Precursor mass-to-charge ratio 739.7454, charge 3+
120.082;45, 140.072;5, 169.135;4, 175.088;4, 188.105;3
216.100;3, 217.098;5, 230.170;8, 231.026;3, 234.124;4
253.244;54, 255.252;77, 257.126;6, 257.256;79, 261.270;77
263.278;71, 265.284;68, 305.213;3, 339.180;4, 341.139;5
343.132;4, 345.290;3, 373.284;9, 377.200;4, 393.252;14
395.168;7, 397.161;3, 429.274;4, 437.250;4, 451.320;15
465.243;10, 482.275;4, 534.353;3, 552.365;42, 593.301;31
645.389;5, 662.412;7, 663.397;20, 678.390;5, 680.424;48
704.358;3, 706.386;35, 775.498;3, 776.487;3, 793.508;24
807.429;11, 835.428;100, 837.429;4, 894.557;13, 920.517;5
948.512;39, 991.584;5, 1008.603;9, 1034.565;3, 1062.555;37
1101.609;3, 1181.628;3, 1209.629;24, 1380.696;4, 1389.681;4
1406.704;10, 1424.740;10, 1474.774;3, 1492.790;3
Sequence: (+304.21)-C(+57.02)QLEINFNTLQTK(+304.21)
Assignment confidence: 99%
Close rivals: none close
Mass error: +1.1 ppm; Bond coverage: 12 of 12; Neutral mass: 2216.214 Da
Annotation:
m/z 835.43: b4
m/z 680.42: y3
m/z 120.08: imm F
m/z 552.37: y2
m/z 948.51: b5
m/z 1062.56: b6
m/z 706.39: b3
m/z 593.30: b2
m/z 793.51: y4
m/z 1209.63: b7
m/z 663.40: y3-NH3
m/z 451.32: y1
m/z 894.56: y5
m/z 807.43: a4
m/z 1406.70: b9-H2O
m/z 465.24: b1
m/z 1008.60: y6
m/z 662.41: y3-H2O
m/z 920.52: a5
m/z 678.39: a3
m/z 437.25: a1
m/z 776.49: y4-NH3
m/z 1034.57: a6
m/z 775.50: y4-H2O
m/z 534.35: y2-H2O
m/z 1181.63: a7
m/z 305.21: intact tag

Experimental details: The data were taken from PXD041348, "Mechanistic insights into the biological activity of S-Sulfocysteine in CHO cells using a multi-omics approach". The biological source of the sample is Cricetulus griseus. The sample: run type: fraction series; strain: CHO-K1 GS; material: cells; extract: tryptic peptides, high pH reversed-phase fraction; fraction: fraction 3. Proteolysis was carried out with trypsin. MS/MS acquired on timsTOF Pro.